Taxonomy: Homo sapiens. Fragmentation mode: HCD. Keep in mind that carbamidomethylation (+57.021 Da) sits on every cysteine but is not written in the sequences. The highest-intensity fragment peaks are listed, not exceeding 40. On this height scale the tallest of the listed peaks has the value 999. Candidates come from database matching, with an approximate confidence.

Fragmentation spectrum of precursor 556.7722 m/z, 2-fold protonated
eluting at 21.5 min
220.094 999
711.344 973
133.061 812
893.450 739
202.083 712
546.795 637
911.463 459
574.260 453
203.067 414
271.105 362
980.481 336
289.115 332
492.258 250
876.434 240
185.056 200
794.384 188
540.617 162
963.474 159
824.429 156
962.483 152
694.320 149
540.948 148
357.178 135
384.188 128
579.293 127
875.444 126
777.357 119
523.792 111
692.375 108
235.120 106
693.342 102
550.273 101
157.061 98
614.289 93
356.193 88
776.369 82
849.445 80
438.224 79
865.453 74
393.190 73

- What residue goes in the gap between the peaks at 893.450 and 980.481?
  Here the gap is 87.031, a match for serine (S) with its residue mass of 87.032.

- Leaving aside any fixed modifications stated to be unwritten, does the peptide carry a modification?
  Nope.

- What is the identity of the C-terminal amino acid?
  N = asparagine.

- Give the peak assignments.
  133.06	y1+ +N
220.09	y2+ +S
614.29	y6+
711.34	y7+ +P
824.43	y8+ +L
911.46	y9+ +S
202.08	b2+ +SN
289.12	b3+ +S
794.38	b8+
893.45	b9+ +V
980.48	b10+ +S
203.07	y2-NH3+
694.32	y7-NH3+
185.06	b2-NH3+
271.11	b3-H2O+
384.19	b4-H2O+
776.37	b8-H2O+
777.36	b8-NH3+
875.44	b9-H2O+
438.22	b9-H2O++
865.45	a9+
235.12	int PH
393.19	int PHSA
492.26	int PHSAV
579.29	int PHSAVS

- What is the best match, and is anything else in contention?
  SNSLPHSAVSN
Probability: 0.99
Alternatives: none found

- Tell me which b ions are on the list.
  b2, b3, b8, b9 and b10.

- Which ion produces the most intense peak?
  Ion: y2+. m/z: 220.094. Corresponds to the last 2 residues (SN), charge 1+.